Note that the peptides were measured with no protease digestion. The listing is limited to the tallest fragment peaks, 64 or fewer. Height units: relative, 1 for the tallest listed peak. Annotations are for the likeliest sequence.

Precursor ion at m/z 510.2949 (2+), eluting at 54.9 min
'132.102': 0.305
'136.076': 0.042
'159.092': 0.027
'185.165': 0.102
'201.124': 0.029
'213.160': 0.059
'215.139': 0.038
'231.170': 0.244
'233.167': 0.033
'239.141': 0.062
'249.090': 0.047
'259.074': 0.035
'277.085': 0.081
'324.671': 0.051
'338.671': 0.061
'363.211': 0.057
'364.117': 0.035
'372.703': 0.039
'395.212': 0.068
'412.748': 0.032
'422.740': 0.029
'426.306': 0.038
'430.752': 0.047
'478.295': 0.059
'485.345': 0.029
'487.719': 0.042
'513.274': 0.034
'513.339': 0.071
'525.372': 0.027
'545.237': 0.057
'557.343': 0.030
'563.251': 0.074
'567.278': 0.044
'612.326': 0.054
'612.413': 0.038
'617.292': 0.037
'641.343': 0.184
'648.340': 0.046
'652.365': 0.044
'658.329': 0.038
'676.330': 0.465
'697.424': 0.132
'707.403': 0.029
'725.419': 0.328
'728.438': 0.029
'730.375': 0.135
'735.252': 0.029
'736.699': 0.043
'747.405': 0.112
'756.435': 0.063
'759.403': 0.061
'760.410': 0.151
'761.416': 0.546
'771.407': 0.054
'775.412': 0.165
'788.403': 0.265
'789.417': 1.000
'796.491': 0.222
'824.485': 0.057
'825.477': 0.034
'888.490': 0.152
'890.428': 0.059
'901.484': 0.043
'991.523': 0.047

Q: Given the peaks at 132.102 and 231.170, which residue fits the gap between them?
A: Gap 99.068: valine (V), residue mass 99.068.

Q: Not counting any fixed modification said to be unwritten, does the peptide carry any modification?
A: Yes, the peptide bears oxidation on M1.

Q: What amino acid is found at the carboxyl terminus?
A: That is leucine or isoleucine (L/I).

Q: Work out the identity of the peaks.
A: {"y(1) +L": 132.102, "y(2) +V": 231.170, "b(2) +M(ox)E": 277.085, "b(3) +S": 364.117, "b(5) +KA": 563.251, "b(6) +L": 676.330, "b(6)(2+)": 338.671, "b(7) +L": 789.417, "b(7)(2+)": 395.212, "b(8) +V": 888.490, "y(2)-H2O": 213.160, "b(2)-H2O": 259.074, "b(5)-H2O": 545.237, "b(6)-H2O": 658.329, "b(7)-CH4SO": 725.419, "b(7)-H2O": 771.407, "b(8)-CH4SO": 824.485, "a(2)": 249.090, "a(6)": 648.340, "parent-CH4SO(2+)": 478.295, "internal-KALL": 426.306}

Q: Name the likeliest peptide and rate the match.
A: M(ox)ESKALLVL
Match confidence: 99%

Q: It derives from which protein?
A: Lipoprotein lipase (LPL, P06858), residues 1 to 9.

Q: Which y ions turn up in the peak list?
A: y1 and y2.

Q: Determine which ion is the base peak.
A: Peak m/z 789.417 -> b(7): the first 7 residues (MESKALL), charge 1+.

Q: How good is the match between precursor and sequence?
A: Calc. m/z 510.2939, error +1.9 ppm.